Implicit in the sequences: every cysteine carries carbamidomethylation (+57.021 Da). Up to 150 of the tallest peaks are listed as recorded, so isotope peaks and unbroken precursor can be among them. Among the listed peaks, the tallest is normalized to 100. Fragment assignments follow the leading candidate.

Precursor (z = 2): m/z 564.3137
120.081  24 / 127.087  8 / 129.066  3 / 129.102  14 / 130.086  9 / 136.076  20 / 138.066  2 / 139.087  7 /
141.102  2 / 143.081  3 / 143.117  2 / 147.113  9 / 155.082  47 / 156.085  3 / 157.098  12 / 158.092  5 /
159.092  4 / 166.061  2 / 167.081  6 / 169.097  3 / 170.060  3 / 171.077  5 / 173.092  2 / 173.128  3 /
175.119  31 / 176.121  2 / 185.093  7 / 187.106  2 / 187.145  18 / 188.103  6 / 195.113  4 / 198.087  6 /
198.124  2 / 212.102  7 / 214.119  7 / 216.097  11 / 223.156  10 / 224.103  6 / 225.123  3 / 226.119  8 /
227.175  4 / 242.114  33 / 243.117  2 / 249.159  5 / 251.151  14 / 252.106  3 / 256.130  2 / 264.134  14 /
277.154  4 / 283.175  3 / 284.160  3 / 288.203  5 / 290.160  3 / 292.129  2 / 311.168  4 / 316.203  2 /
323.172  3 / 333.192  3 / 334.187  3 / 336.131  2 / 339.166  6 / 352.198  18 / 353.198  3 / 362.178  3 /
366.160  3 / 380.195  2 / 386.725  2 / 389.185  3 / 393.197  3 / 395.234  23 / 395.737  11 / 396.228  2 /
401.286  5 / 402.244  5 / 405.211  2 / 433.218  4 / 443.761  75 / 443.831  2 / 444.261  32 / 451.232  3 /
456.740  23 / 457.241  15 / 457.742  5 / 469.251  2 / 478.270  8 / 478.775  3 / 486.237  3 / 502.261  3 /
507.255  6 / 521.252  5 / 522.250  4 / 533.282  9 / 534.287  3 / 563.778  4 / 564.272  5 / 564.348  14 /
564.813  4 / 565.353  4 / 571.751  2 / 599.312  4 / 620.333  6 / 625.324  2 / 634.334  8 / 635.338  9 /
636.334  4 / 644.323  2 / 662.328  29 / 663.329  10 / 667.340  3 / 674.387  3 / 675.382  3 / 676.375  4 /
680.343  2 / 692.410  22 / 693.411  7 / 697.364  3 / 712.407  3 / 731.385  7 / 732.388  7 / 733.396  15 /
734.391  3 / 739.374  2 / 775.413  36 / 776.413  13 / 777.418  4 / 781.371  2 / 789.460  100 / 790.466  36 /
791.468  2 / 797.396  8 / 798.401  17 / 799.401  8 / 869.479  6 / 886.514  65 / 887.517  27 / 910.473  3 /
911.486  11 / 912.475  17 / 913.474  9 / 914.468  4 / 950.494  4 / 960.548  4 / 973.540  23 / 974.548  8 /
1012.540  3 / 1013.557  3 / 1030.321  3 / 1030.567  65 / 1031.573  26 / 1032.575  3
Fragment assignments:
175.119 y1
288.203 y2
401.286 y3
692.410 y5
789.460 y6
395.234 y6++
886.514 y7
443.761 y7++
973.540 y8
1030.567 y9
155.082 b2
242.114 b3
339.166 b4
158.092 y1-NH3
675.382 y5-NH3
386.725 y6-NH3++
478.270 y8-H2O++
224.103 b3-H2O
127.087 a2
214.119 a3
157.098 internal SP-CO
167.081 internal SP-H2O
185.093 internal SP
195.113 internal PP
198.124 internal PQ-CO
226.119 internal PQ
227.175 internal LL
249.159 internal YL-CO
264.134 internal QY-CO
277.154 internal YL
292.129 internal QY
323.172 internal PPQ
405.211 internal QYL
486.237 internal PPQY
712.407 internal PPQYLL
136.076 Imm-Y
156.085 b2 M+1
176.121 y1 M+1
243.117 b3 M+1
395.737 y6++ M+1
444.261 y7++ M+1
478.775 y8-H2O++ M+1
693.411 y5 M+1
790.466 y6 M+1
791.468 y6 M+2
887.517 y7 M+1
974.548 y8 M+1
1031.573 y9 M+1
1032.575 y9 M+2
Hits:
#1 PGSPPQYLLR (confidence 0.99)
Formula: C52H82N14O14; Theoretical neutral mass: 1126.6135 Da; Mass error: -0.6 ppm; Matched intensity: 56%; Cleavages seen: 8 of 9; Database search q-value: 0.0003; Protein match: Immunoglobulin lambda variable 5-45 (IGLV5-45, A0A087WSX0); Residues: 61-70; Observed mass: 1126.613 Da; Residues the ladder does not order: Q6-Y7

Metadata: Material from Homo sapiens was analysed. Experimental condition: material: cord blood serum; clinical group: HLA-conferred type 1 diabetes risk; time: birth. Proteins were cut into peptides with trypsin. MS/MS on Q Exactive HF, fragmentation by HCD.